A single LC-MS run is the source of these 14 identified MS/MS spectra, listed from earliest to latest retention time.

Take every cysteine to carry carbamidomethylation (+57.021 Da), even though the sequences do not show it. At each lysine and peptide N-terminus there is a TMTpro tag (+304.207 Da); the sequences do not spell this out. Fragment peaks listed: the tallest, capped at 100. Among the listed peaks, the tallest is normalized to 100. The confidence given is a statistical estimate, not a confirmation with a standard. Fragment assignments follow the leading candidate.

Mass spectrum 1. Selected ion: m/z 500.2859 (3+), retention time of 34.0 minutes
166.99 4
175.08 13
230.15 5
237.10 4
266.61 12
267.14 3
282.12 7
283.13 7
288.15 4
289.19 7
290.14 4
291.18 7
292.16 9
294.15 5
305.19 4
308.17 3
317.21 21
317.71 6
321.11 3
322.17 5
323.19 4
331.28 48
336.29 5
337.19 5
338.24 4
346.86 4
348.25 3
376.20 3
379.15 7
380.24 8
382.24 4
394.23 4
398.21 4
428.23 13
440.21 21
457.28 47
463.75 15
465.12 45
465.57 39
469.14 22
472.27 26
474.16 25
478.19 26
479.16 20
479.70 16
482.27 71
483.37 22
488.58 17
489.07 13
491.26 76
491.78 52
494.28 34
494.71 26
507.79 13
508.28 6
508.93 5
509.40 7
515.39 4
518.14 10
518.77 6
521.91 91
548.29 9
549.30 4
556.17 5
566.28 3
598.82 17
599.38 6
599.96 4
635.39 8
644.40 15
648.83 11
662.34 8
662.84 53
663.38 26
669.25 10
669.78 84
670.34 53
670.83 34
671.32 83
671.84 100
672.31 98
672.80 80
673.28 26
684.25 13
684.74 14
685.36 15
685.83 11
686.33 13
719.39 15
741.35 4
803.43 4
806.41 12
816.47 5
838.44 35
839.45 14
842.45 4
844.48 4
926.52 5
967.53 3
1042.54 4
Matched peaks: y1 = 175.08, b2²⁺ = 266.61, b3²⁺ = 331.28, a1 = 348.25, b1 = 376.20, y4-NH3 = 440.21, y4 = 457.28, b7²⁺ = 472.27, precursor-H2O³⁺ = 494.28, b2-NH3 = 515.39, b8²⁺ = 521.91, b10²⁺ = 598.82, b3-NH3 = 644.40, b11²⁺ = 662.84, y7 = 684.25, y9 = 838.44, y9 isotope = 839.45, y10 = 967.53, b8 = 1042.54
Assignment: AREPGGAVPGQR
Assignment confidence: 99%
Next best: none close
Mods: only the fixed ones | Calculated mass: 1497.8337 Da | Bond coverage: 8 of 11 | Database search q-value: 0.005 | Protein: Phospholipid/glycerol acyltransferase (KY5_4534, A0A291QD54) | Observed mass: 1497.836 Da | Order not fixed by the main ion series: P4-G5, G6-A7, P9-G10

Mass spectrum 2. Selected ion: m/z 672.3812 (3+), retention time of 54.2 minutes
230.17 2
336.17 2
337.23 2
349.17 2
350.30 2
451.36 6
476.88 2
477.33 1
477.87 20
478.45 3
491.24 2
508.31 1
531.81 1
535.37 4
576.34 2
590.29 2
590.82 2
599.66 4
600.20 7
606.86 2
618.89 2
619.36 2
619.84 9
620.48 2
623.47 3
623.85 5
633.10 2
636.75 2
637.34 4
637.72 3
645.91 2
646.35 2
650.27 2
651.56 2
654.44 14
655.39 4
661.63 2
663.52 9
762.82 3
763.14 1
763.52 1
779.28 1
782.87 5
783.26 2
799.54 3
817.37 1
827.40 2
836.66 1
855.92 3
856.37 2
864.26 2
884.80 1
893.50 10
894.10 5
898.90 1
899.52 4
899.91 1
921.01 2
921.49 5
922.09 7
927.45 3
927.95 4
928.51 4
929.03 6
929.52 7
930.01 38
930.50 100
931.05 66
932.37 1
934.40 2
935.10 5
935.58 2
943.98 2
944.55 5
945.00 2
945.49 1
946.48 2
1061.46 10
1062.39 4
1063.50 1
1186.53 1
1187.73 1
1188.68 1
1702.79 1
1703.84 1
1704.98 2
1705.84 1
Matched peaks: y1 = 451.36, y3²⁺ = 477.87, b2 = 491.24, y4²⁺ = 535.37, y5²⁺ = 600.20, b3 = 654.44, b3 isotope = 655.39, y7²⁺ = 762.82, b8²⁺ = 782.87, b5-H2O = 928.51, b5 = 946.48, b6 = 1061.46, b6 isotope = 1062.39
Assignment: GEYYEDAKK
Assignment confidence: 90%
Next best: none close
Mods: only the fixed ones | Calculated mass: 2014.1193 Da | Bond coverage: 6 of 8 | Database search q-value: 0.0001 | Protein: FAD-binding protein (KY5_6674, A0A291QJE3) | Observed mass: 2014.122 Da | Order not fixed by the main ion series: G1-E2, A7-K8

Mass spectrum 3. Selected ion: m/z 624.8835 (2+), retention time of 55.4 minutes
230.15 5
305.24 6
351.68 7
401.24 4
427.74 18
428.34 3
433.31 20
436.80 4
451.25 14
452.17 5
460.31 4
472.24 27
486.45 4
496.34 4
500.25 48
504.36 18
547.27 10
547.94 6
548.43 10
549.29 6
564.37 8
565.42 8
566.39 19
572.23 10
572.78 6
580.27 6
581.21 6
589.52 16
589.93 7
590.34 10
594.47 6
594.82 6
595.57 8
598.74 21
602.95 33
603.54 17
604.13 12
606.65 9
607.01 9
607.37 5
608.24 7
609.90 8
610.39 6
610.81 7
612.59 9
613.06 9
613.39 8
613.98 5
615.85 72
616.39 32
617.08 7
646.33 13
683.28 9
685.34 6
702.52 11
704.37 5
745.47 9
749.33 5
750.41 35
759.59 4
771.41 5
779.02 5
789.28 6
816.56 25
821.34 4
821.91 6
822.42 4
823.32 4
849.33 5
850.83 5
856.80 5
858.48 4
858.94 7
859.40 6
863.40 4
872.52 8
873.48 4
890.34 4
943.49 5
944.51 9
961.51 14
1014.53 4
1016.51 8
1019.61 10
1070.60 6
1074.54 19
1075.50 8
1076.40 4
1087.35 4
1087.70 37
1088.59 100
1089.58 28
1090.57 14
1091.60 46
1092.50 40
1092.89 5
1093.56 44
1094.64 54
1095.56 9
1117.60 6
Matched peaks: b1 = 433.31, y4 = 460.31, b2-H2O = 486.45, b2 = 504.36, y5 = 547.27, b3 = 603.54, precursor-H2O²⁺ = 615.85, y6 = 646.33, b4 = 702.52, y7 = 745.47, b5-H2O = 771.41, y8 = 816.56, b6-H2O = 872.52, b7-H2O = 943.49, b7-NH3 = 944.51, b7 = 961.51, b8 = 1074.54, b8 isotope = 1075.50
Assignment: QAVVSTALR
Assignment confidence: 99%
Next best: none close
Mods: only the fixed ones | Calculated mass: 1247.7522 Da | Bond coverage: 7 of 8 | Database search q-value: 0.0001 | Protein: Putative cytochrome P450 hydroxylase (KY5_0292c, A0A291Q0P5) | Observed mass: 1247.752 Da | Order not fixed by the main ion series: T6-A7

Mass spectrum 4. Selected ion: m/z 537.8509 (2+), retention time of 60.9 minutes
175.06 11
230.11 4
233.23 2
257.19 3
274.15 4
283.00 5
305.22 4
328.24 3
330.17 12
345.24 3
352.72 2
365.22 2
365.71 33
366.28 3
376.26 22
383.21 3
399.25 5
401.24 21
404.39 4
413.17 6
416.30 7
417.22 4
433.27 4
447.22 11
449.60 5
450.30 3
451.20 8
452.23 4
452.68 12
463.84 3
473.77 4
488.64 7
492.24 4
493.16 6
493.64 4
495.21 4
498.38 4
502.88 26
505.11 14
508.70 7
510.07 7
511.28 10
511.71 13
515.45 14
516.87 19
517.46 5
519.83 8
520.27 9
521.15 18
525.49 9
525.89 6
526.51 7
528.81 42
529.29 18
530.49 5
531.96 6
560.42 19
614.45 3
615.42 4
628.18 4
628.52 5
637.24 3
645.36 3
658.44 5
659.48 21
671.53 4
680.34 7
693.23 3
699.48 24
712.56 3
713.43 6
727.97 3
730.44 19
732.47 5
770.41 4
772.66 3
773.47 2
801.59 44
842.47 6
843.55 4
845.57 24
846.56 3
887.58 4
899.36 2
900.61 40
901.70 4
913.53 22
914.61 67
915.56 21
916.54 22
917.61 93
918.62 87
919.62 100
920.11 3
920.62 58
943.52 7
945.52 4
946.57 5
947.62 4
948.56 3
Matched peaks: y1 = 175.06, y2-NH3 = 257.19, y2 = 274.15, y3-NH3 = 328.24, y3 = 345.24, b1 = 376.26, y4-NH3 = 399.25, y4 = 416.30, b2 = 447.22, y5-NH3 = 498.38, y5 = 515.45, precursor-H2O²⁺ = 528.81, b3 = 560.42, y6 = 628.52, b4 = 659.48, y7 = 699.48, b5-H2O = 712.56, b5 = 730.44, b6 = 801.59, b7 = 900.61, b7 isotope = 901.70
Assignment: AAIVAAVR
Assignment confidence: 90%
Next best: AALVAAVR (prob. 5%)
Mods: only the fixed ones | Calculated mass: 1073.6882 Da | Bond coverage: 7 of 7 | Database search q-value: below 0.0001 | Observed mass: 1073.687 Da | Order not fixed by the main ion series: none

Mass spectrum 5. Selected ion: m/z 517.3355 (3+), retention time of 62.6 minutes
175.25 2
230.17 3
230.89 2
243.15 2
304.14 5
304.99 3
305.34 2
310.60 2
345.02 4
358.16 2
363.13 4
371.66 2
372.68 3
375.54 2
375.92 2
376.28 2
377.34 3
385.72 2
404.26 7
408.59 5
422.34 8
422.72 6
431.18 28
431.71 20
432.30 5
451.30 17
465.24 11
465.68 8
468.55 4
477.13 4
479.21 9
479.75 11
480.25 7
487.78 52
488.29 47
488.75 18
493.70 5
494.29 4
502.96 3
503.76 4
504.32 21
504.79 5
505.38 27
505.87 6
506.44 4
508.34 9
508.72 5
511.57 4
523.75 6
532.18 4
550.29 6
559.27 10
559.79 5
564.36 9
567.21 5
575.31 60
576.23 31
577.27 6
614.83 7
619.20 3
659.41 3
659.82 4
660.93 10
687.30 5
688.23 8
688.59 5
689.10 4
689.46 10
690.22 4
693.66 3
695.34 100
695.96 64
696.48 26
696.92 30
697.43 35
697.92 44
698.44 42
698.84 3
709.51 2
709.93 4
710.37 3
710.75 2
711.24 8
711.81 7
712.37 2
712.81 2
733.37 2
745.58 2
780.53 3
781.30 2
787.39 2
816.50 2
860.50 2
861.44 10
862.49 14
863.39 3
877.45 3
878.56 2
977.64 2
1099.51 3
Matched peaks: y5-H2O²⁺ = 431.18, y1 = 451.30, y6-H2O²⁺ = 479.75, y2 = 564.36, y4 = 780.53, y5-H2O = 861.44, y5-NH3 = 862.49, y5-NH3 isotope = 863.39
Assignment: RLPVSELK
Assignment confidence: 90%
Next best: none close
Mods: only the fixed ones | Calculated mass: 1548.9849 Da | Bond coverage: 3 of 7 | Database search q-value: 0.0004 | Observed mass: 1548.985 Da | Order not fixed by the main ion series: R1-V4, S5-E6

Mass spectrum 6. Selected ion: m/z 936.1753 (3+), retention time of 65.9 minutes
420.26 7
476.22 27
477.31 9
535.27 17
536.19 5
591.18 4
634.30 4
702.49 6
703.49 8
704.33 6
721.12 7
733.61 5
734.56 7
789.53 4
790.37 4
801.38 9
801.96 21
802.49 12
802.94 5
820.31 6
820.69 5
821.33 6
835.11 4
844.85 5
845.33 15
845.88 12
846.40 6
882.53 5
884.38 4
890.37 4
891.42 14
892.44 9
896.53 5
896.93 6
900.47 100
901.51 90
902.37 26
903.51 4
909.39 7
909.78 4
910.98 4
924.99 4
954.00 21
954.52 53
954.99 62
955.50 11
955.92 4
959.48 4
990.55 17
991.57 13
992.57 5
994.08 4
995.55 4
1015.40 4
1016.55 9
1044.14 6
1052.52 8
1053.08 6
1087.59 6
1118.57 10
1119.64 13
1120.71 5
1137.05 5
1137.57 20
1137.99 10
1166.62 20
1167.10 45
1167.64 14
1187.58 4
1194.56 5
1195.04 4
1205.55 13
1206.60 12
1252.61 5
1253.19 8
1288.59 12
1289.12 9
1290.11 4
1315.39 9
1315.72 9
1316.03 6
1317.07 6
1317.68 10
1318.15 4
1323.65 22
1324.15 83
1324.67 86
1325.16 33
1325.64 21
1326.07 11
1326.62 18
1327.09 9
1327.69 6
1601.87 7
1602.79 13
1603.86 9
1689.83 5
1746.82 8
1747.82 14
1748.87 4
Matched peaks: b1 = 420.26, y4 = 476.22, y4 isotope = 477.31, b2 = 535.27, b2 isotope = 536.19, y5 = 591.18, b3 = 634.30, y12²⁺ = 801.38, b5-H2O = 802.49, b5 = 820.31, y13²⁺ = 845.33, y8-H2O = 882.53, b6 = 891.42, b6 isotope = 892.44, b12²⁺ = 896.53, y8 = 900.47, b13²⁺ = 954.52, b7 = 990.55, b7 isotope = 991.57, y9 = 1015.40, b15²⁺ = 1052.52, b8 = 1118.57, b17²⁺ = 1166.62, b9-H2O = 1187.58, b9 = 1205.55, b9 isotope = 1206.60, y12 = 1601.87
Assignment: DDVSVAVQSPGKDPVLDTAER
Assignment confidence: 99%
Next best: none close
Mods: only the fixed ones | Calculated mass: 2805.5005 Da | Bond coverage: 13 of 20 | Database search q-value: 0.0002 | Protein: Putative ABC transporter integral membrane protein (KY5_0645, A0A291Q2B4) | Observed mass: 2805.504 Da | Order not fixed by the main ion series: S4-V5, P10-K12, P14-V15, T18-R21

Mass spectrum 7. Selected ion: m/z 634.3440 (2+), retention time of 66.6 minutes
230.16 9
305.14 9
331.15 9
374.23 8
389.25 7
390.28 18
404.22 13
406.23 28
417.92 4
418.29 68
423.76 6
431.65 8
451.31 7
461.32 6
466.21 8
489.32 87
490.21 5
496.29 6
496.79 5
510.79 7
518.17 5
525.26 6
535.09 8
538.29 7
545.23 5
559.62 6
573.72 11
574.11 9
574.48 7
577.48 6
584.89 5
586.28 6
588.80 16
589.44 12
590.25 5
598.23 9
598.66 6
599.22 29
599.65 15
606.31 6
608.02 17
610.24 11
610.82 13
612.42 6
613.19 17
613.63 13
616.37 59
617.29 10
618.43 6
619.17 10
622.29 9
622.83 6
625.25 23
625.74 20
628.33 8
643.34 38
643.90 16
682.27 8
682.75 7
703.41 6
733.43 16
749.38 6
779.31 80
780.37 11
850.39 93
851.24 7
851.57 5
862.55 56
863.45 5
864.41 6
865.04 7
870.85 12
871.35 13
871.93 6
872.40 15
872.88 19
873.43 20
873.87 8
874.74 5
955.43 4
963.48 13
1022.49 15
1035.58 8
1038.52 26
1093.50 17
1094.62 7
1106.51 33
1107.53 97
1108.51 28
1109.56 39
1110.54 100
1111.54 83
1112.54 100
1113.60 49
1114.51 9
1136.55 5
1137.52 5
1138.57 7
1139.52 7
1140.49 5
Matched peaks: y3-NH3 = 389.25, a1 = 390.28, y3 = 406.23, b1 = 418.29, a2 = 461.32, b2 = 489.32, b2 isotope = 490.21, y4-NH3 = 518.17, y4 = 535.09, b3 = 586.28, precursor-H2O²⁺ = 625.25, y5 = 682.27, b4 = 733.43, y6 = 779.31, y6 isotope = 780.37, y7 = 850.39, y7 isotope = 851.24, b5 = 862.55, b5 isotope = 863.45, b6 = 1022.49, b7 = 1093.50, b7 isotope = 1094.62
Assignment: LAPFECAR
Assignment confidence: 99%
Next best: none close
Mods: only the fixed ones | Calculated mass: 1266.6715 Da | Bond coverage: 7 of 7 | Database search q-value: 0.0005 | Observed mass: 1266.673 Da | Order not fixed by the main ion series: none

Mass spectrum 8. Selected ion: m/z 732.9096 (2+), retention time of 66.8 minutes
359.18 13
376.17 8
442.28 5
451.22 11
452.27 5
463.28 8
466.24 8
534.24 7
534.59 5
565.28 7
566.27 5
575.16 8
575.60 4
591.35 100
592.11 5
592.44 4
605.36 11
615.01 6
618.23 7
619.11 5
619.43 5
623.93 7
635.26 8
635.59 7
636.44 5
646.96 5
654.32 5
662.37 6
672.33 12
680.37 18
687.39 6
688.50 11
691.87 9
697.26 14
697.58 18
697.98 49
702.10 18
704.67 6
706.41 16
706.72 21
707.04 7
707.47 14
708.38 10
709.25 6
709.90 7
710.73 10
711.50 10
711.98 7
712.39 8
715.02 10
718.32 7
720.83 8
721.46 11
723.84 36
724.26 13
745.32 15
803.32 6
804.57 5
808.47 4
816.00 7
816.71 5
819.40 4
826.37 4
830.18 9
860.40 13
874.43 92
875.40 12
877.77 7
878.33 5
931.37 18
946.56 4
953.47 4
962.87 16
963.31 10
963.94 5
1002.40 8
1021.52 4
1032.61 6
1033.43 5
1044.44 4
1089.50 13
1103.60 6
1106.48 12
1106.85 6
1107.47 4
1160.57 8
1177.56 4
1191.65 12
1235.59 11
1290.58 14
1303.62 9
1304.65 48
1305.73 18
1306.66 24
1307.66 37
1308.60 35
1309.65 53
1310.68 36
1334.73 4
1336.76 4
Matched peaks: b2 = 463.28, y9²⁺ = 466.24, y5 = 591.35, b4 = 605.36, b5 = 662.37, y6 = 706.41, precursor-H2O²⁺ = 723.84, y7 = 803.32, y8 = 860.40, b7 = 874.43, b7 isotope = 875.40, b8 or y9 = 931.37, y10 = 1002.40, b9 = 1044.44, y11 = 1103.60, b10 = 1191.65, b11 = 1290.58
Assignment: GTAAGPDGLFVR
Assignment confidence: 99%
Next best: none close
Mods: only the fixed ones | Calculated mass: 1463.8057 Da | Bond coverage: 10 of 11 | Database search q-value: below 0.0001 | Protein: Glycogen debranching enzyme (KY5_2555c, A0A291Q7W4) | Observed mass: 1463.805 Da | Order not fixed by the main ion series: G8-L9

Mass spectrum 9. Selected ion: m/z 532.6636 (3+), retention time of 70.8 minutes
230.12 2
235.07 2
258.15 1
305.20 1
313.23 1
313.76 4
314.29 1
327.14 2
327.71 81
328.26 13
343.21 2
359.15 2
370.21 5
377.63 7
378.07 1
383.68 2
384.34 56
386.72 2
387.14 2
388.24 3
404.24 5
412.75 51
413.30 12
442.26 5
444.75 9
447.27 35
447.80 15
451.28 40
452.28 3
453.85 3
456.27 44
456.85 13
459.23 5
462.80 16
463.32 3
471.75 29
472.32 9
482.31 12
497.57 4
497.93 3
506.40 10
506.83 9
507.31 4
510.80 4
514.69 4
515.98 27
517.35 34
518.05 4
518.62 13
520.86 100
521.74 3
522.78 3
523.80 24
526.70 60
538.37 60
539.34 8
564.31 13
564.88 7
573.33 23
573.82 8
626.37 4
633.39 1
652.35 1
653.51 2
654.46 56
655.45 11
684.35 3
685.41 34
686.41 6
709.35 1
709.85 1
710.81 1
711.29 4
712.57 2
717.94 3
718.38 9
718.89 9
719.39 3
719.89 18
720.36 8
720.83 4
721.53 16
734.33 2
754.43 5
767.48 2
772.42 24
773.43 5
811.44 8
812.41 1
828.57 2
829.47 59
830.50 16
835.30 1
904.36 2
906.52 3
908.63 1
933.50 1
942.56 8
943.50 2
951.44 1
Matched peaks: b3²⁺ = 327.71, b4²⁺ = 384.34, b1 = 404.24, b5²⁺ = 412.75, b6-H2O²⁺ = 447.27, y1 = 451.28, y1 isotope = 452.28, b6²⁺ = 456.27, y6-H2O²⁺ = 462.80, y6²⁺ = 471.75, b2 = 517.35, b7-H2O²⁺ = 520.86, precursor-H2O³⁺ = 526.70, y2 = 538.37, y2 isotope = 539.34, b8-H2O²⁺ = 564.31, b8²⁺ = 573.33, a3 = 626.37, b3 = 654.46, b3 isotope = 655.45, y3 = 685.41, y3 isotope = 686.41, y4-H2O = 754.43, y4 = 772.42, y4 isotope = 773.43, y5-H2O = 811.44, y5-H2O isotope = 812.41, y5 = 829.47, y5 isotope = 830.50, y6 = 942.56, y6 isotope = 943.50
Assignment: VLHLGSFSK
Assignment confidence: 99%
Next best: none close
Mods: only the fixed ones | Calculated mass: 1594.9692 Da | Bond coverage: 8 of 8 | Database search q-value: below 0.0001 | Protein: Putative aminotransferase (KY5_6710c, A0A291QJI4) | Observed mass: 1594.969 Da | Order not fixed by the main ion series: none

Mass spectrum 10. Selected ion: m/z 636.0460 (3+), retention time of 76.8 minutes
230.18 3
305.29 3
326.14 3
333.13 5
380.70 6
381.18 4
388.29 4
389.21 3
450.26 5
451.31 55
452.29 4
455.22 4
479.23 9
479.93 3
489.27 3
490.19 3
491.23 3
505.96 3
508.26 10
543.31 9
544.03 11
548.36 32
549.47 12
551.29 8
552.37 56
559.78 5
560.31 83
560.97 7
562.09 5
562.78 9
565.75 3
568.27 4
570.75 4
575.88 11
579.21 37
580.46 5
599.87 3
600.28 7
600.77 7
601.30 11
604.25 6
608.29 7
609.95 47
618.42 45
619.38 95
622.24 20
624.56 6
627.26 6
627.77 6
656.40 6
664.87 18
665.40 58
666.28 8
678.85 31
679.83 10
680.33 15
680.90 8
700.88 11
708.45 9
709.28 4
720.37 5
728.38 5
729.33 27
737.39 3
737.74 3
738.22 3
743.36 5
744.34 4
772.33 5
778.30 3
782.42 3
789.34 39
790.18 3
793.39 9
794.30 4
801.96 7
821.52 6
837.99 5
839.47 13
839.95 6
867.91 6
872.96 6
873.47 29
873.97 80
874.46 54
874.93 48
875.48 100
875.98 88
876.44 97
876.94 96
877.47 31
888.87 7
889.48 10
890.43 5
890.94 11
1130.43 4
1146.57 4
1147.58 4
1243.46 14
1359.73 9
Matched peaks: y1 = 451.31, y1 isotope = 452.29, b5²⁺ = 479.23, b6²⁺ = 543.31, y2 = 548.36, y2 isotope = 549.47, b7²⁺ = 599.87, b2 = 604.25, b8²⁺ = 680.33, y3 = 708.45, y3 isotope = 709.28, b9²⁺ = 728.38, y4 = 821.52, b4-H2O = 839.47, y7 = 1146.57
Assignment: WLRPVELCPK
Assignment confidence: 90%
Next best: none close
Mods: only the fixed ones | Calculated mass: 1905.1156 Da | Bond coverage: 7 of 9 | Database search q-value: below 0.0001 | Protein: Uncharacterized protein (KY5_2258c, A0A291Q6Y4) | Observed mass: 1905.116 Da | Order not fixed by the main ion series: W1-L2, P4-V5

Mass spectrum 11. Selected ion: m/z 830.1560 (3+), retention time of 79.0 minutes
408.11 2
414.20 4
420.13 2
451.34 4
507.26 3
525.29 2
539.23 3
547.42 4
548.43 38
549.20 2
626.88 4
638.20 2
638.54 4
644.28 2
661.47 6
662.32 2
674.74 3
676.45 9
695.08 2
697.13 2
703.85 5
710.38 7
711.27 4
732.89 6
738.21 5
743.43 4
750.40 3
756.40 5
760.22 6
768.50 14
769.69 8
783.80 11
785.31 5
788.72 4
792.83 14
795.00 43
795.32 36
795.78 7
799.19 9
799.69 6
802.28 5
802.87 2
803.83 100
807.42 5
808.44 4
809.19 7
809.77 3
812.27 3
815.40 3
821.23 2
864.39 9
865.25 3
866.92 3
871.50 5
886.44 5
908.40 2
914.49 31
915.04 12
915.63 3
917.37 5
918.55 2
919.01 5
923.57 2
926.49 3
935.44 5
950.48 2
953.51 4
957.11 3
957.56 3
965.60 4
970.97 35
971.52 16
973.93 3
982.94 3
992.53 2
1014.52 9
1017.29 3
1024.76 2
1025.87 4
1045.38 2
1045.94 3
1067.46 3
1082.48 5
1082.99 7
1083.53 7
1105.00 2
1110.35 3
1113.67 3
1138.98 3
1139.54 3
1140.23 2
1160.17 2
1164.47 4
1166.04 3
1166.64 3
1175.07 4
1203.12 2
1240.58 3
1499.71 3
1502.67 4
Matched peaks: y1 = 451.34, y2 = 548.43, y3 = 661.47, y3 isotope = 662.32, b7²⁺ = 676.45, b9²⁺ = 768.50, b11²⁺ = 914.49, y5 = 953.51, b12²⁺ = 970.97
Assignment: EKAEGEVLAEYLPK
Assignment confidence: 95%
Next best: none close
Mods: only the fixed ones | Calculated mass: 2487.4406 Da | Bond coverage: 5 of 13 | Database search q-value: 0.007 | Protein: Transamidase GatB domain protein (KY5_4329, A0A291QCX2) | Observed mass: 2487.446 Da | Order not fixed by the main ion series: E1-V7, L8-A9, E10-Y11

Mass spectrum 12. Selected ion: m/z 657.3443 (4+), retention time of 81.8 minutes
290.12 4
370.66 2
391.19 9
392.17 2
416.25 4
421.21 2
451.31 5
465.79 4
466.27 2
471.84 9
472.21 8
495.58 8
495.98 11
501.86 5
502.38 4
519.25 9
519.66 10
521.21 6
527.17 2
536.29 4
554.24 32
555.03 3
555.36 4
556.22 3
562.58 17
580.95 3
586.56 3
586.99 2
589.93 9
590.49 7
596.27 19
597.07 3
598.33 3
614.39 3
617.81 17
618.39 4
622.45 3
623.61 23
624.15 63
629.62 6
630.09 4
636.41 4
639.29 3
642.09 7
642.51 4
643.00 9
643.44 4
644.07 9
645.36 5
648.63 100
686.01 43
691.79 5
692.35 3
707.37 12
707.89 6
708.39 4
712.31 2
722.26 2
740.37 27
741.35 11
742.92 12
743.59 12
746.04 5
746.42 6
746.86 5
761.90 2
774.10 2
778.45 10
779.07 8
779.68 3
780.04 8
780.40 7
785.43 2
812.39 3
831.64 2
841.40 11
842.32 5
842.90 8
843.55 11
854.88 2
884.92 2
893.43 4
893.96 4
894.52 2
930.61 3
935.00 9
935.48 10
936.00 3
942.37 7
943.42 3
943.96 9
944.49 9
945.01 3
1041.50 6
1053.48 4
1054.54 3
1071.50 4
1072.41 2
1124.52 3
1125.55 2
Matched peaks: y2 = 290.12, y3 = 391.19, y3 isotope = 392.17, y7²⁺ = 471.84, y4 = 554.24, b9²⁺ = 643.00, b3 = 645.36, y5 = 740.37, y5 isotope = 741.35, b11²⁺ = 742.92, b12²⁺ = 778.45, y6 = 841.40, y6 isotope = 842.32, b13²⁺ = 842.90, b15-H2O²⁺ = 935.00, y7 = 942.37, y7 isotope = 943.42, b15²⁺ = 944.49, y8-H2O = 1053.48, y8 = 1071.50, y8 isotope = 1072.41, y9-H2O = 1124.52, y9-H2O isotope = 1125.55
Assignment: ALRPLFPGQEAAETTWYTDR
Assignment confidence: 99%
Next best: none close
Mods: only the fixed ones | Calculated mass: 2625.3512 Da | Bond coverage: 10 of 19 | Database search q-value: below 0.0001 | Protein: Starvation sensing protein RspB (KY5_0710, A0A291Q2J5) | Observed mass: 2625.348 Da | Order not fixed by the main ion series: A1-R3, P4-Q9, E10-A11, D19-R20

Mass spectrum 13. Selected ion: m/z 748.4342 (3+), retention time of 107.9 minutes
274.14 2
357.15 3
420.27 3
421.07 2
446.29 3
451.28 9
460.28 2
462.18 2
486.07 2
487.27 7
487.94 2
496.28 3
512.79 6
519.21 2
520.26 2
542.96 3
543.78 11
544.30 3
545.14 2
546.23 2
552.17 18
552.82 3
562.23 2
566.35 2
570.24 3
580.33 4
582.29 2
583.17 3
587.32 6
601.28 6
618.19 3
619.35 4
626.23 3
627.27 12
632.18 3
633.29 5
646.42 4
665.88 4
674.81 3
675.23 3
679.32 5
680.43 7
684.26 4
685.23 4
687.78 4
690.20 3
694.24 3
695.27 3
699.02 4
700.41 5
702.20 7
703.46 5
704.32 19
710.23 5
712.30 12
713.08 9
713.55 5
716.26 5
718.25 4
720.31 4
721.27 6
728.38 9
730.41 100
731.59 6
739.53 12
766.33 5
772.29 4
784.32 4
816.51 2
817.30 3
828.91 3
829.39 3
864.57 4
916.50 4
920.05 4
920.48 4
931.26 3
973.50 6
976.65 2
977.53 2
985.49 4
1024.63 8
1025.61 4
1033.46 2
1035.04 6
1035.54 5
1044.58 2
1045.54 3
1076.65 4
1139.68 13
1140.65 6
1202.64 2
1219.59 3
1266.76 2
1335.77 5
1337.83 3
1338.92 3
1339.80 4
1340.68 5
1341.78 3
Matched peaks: y2 = 274.14, y5 = 587.32, y11²⁺ = 627.27, b3 = 646.42, y6 = 700.41, y9 = 1024.63, y9 isotope = 1025.61, y10 = 1139.68, y10 isotope = 1140.65, b8 = 1219.59, y12 = 1339.80
Assignment: LEVEESIDPNILSLLVR
Assignment confidence: 90%
Next best: none close
Mods: only the fixed ones | Calculated mass: 2242.2745 Da | Bond coverage: 8 of 16 | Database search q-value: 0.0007 | Protein: Polyphosphate kinase (ppk, A0A291QBH5) | Observed mass: 2242.281 Da | Order not fixed by the main ion series: L1-V3, P9-I11, S13-L15, V16-R17

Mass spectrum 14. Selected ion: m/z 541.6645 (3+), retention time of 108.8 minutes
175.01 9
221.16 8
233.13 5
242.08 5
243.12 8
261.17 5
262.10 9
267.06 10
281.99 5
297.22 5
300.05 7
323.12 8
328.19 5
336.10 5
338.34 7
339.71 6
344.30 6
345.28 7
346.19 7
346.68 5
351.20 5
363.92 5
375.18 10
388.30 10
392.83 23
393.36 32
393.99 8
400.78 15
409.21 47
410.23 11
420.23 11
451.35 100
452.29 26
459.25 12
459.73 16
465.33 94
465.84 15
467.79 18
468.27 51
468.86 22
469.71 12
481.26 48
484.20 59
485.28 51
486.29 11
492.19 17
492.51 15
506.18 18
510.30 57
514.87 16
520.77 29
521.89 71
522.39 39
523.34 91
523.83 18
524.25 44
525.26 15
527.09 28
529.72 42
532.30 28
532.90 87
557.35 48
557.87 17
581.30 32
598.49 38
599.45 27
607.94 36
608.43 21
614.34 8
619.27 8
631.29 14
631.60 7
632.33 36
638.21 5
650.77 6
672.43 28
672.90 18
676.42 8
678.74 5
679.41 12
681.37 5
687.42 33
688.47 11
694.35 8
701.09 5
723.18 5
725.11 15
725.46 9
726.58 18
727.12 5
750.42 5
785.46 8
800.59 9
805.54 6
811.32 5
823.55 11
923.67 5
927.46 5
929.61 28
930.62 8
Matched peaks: y1 = 175.01, y2 = 262.10, y3 = 409.21, y3 isotope = 410.23, b6²⁺ = 465.33, y8²⁺ = 468.86, y4-H2O = 492.19, y4 = 510.30, b7²⁺ = 521.89, b8²⁺ = 557.35, y5 = 581.30, b9²⁺ = 607.94, b10²⁺ = 681.37, b4 = 687.42, b4 isotope = 688.47, y6 = 694.35, b11²⁺ = 725.11, b5 = 800.59, y7 = 823.55, b6 = 929.61, b6 isotope = 930.62
Assignment: LLGVIELATFSR
Assignment confidence: 90%
Next best: none close
Mods: only the fixed ones | Calculated mass: 1621.9728 Da | Bond coverage: 8 of 11 | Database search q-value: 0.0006 | Protein: Circadian input-output histidine kinase CikA (KY5_2675, A0A291Q895) | Observed mass: 1621.972 Da | Order not fixed by the main ion series: L1-V4

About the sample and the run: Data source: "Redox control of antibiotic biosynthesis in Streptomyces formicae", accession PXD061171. Material from Streptomyces formicae was analysed. Recorded for this sample: material: whole-cell biomass; medium: SFM agar; time: 5 days growth. Proteins were proteolysed with trypsin. The instrument was Orbitrap Eclipse, and the fragmentation method was CID. Fragment m/z values are accurate only to about 0.5.